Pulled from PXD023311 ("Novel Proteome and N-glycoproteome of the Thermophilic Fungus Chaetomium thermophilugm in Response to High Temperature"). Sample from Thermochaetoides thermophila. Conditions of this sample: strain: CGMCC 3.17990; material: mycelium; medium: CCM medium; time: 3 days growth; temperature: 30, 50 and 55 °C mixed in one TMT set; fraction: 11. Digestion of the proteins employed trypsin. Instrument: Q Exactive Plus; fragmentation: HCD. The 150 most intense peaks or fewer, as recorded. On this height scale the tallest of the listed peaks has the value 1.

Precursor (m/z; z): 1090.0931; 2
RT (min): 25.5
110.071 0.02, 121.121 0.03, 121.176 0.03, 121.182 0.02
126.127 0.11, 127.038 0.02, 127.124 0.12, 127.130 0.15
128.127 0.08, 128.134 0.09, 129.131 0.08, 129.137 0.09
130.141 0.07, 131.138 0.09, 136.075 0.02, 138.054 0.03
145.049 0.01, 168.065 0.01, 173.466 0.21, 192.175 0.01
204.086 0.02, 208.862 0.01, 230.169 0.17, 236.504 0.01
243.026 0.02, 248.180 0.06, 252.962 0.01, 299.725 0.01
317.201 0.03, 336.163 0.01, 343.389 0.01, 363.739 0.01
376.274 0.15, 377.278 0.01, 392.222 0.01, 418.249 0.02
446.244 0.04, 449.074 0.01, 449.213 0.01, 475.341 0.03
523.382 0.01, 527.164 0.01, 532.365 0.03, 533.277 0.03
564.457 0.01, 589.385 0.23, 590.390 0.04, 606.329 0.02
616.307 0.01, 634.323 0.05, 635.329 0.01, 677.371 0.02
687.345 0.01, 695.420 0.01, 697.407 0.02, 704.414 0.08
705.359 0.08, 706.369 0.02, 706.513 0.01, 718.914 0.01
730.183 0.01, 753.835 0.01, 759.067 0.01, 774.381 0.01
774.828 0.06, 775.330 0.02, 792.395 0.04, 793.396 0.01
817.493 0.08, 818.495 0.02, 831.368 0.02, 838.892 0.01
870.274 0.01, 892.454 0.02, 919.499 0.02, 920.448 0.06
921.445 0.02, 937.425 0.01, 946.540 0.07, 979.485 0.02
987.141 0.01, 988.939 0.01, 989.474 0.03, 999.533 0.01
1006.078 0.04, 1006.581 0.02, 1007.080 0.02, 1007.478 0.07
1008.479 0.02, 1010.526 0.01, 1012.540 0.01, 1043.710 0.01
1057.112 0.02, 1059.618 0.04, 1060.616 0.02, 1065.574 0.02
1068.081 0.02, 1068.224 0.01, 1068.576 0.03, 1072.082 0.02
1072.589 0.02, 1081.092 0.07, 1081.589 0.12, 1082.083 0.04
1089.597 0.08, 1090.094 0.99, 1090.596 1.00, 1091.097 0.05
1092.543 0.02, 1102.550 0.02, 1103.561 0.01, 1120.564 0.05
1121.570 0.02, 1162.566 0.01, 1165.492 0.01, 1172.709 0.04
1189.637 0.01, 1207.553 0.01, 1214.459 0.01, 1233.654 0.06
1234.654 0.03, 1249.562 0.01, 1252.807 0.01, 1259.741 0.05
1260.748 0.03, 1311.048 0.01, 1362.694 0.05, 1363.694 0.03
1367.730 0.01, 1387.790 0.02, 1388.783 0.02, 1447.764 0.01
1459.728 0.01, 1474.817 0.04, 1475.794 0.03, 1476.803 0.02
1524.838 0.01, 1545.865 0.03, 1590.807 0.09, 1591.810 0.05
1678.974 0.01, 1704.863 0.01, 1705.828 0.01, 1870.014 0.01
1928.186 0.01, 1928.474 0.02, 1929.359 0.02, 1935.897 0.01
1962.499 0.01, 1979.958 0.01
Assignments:
126.13 reporter
127.12 reporter
127.13 reporter
128.13 reporter
128.13 reporter
129.13 reporter
129.14 reporter
130.14 reporter
131.14 reporter
230.17 cleaved tag
317.20 b_1
376.27 y_1
377.28 y_1 13C
418.25 a_2
446.24 b_2
475.34 y_2
532.37 y_3
533.28 b_3
589.39 y_4
590.39 y_4 13C
606.33 a_4
616.31 b_4-H2O
634.32 b_4
635.33 b_4 13C
687.35 b_5-H2O
704.41 y_5
705.36 b_5
774.38 b_6-H2O
792.40 b_6
793.40 b_6 13C
817.49 y_6
818.50 y_6 13C
892.45 a_7
920.45 b_7
921.45 b_7 13C
946.54 y_7
979.49 a_8
989.47 b_8-H2O
1007.48 b_8
1008.48 b_8 13C
1059.62 y_8
1060.62 y_8 13C
1081.09 precursor-H2O^2
1081.59 precursor-NH3^2
1082.08 precursor-NH3^2 13C
1090.09 precursor^2
1090.60 precursor^2 13C
1091.10 precursor^2 13C2
1102.55 b_9-H2O
1103.56 b_9-H2O 13C
1120.56 b_9
1121.57 b_9 13C
1172.71 y_9
1233.65 b_10
1234.65 b_10 13C
1259.74 y_10
1260.75 y_10 13C
1362.69 b_11
1363.69 b_11 13C
1387.79 y_11
1388.78 y_11 13C
1474.82 y_12
1475.79 b_12
1476.80 b_12 13C
1545.87 y_13
1590.81 b_13
1591.81 b_13 13C
1704.86 b_15
Best hit: (tmt)-SESTASQSLLELDGGVK(tmt) 99%
Modified residues: a TMT 6/10/11-plex tag on the N-terminus and a TMT 6/10/11-plex tag on K17; Chemical formula: C87[13C]8H161N21[15N]2O34; Calculated monoisotopic mass: 2178.1785 Da; Precursor mass error: -3.2 ppm; Bonds covered: 16 of 16; Taxon: Chaetomium thermophilum; Precursor neutral mass: 2178.172 Da; Order not shown by the fragments: none